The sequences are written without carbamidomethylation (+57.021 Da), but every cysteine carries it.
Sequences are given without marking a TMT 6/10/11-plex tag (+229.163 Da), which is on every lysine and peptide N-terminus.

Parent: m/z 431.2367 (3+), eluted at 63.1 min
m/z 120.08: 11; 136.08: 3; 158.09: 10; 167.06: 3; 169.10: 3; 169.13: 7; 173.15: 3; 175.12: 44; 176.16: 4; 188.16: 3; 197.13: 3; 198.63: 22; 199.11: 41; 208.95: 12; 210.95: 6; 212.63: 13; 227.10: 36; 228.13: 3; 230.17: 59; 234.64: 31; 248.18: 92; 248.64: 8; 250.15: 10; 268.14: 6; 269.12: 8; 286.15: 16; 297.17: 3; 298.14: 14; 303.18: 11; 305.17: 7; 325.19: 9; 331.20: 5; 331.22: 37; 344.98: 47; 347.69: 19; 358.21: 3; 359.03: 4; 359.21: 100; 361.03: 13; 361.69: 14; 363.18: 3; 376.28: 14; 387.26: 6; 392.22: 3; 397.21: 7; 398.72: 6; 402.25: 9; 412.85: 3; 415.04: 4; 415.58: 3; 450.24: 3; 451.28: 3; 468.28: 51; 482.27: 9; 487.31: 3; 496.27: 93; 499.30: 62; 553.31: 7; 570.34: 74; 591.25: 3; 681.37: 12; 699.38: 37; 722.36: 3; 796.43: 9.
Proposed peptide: EHPEAPVQR (confidence 0.99)
Elemental formula: C53[13C]4H91N16[15N]O17 | Mass error: -0.1 ppm | Explained intensity: 69% | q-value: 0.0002 | Taxon: Homo sapiens | Neutral mass: 1290.688 Da
Explained peaks:
158.09 y1-NH3
169.10 internal AP
169.13 internal PV-CO
175.12 y1
197.13 internal PV
199.11 internal PE-CO
227.10 internal PE
228.13 internal VQ
230.17 cleaved tag
248.64 b2 2+
250.15 y4 2+
286.15 y2-NH3
297.17 b3 2+
298.14 internal PEA
303.18 y2
325.19 internal PVQ
331.22 a1
359.21 b1
361.69 b4 2+
397.21 b5 2+
398.72 y7 2+
402.25 y3
468.28 a2
482.27 y4-NH3
496.27 b2
499.30 y4
553.31 y5-NH3
570.34 y5
681.37 y6-H2O
699.38 y6
722.36 b4
796.43 y7

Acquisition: Derived from Homo sapiens. Conditions of this sample: material: lung tissue; clinical group: never-smoker lung adenocarcinoma without EGFR or ALK alteration; extract: tryptic peptides, high-pH reversed-phase fraction, global proteome; fraction: 3. Digestion protease: trypsin. These are HCD spectra acquired on Q Exactive.